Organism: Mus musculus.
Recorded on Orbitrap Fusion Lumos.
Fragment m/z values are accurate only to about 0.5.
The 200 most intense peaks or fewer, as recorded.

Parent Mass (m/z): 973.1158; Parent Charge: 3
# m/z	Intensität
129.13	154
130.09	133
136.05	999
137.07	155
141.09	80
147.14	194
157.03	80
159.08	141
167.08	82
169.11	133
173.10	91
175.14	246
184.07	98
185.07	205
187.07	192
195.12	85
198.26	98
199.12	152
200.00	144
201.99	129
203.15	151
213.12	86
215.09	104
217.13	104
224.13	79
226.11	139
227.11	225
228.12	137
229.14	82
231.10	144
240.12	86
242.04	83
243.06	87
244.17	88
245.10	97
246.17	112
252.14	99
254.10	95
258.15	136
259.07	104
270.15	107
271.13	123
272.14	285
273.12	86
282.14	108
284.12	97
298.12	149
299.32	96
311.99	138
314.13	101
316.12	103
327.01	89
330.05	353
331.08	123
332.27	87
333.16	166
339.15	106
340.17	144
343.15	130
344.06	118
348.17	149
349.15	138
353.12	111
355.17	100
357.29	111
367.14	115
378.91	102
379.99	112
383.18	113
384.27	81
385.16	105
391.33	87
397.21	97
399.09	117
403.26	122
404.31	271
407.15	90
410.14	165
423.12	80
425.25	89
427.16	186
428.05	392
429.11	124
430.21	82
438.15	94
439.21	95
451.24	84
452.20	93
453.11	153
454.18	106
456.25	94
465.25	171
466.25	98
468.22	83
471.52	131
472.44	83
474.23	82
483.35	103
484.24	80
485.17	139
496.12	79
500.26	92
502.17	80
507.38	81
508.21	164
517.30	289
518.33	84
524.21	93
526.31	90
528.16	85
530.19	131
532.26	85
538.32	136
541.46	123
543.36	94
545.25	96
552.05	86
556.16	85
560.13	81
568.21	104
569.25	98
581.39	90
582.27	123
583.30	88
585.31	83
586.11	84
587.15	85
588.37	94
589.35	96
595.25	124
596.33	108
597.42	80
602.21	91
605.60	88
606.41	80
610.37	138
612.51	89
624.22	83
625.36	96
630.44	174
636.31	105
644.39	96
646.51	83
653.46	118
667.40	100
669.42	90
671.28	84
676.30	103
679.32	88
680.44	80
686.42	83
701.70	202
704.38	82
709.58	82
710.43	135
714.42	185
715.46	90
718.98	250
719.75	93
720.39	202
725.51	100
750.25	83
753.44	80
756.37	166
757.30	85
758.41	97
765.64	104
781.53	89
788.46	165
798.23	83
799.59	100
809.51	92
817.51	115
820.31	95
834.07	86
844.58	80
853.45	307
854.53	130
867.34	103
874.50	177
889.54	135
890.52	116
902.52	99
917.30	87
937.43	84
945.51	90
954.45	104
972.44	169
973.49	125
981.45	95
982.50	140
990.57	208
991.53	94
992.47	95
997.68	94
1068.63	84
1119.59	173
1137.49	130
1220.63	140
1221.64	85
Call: NSSLSPGLNTS[+79.9663]NGDGSETETTSAILASVK
Conf.: tentative, 50%
Other possibilities: NSSLS[+79.9663]PGLNTSNGDGSETETTSAILASVK - speculative, 20%; NSSLSPGLNTSNGDGS[+79.9663]ETETTSAILASVK - speculative, 15%; NSSLSPGLNT[+79.9663]SNGDGSETETTSAILASVK - speculative, 10%
The site of the modification is ambiguous.
Protein match: Catenin delta-2 (Ctnnd2, O35927); Residues: 28-56; Taxon: Mus musculus
Ions assigned (best match):
  147.14 y1
  184.07 b2-H2O
  246.17 y2
  271.13 b3-H2O
  333.16 y3
  404.31 y4
  496.12 y10 2+
  517.30 y5
  518.33 y5 iso1
  630.44 y6
  718.98 y14 2+
  756.37 b8
  757.30 b8 iso1
  788.46 y8
  853.45 b9-NH3
  854.53 b9-NH3 iso1
  889.54 y9
  990.57 y10
  991.53 y10 iso1
  1119.59 y11
  1220.63 y12
  1221.64 y12 iso1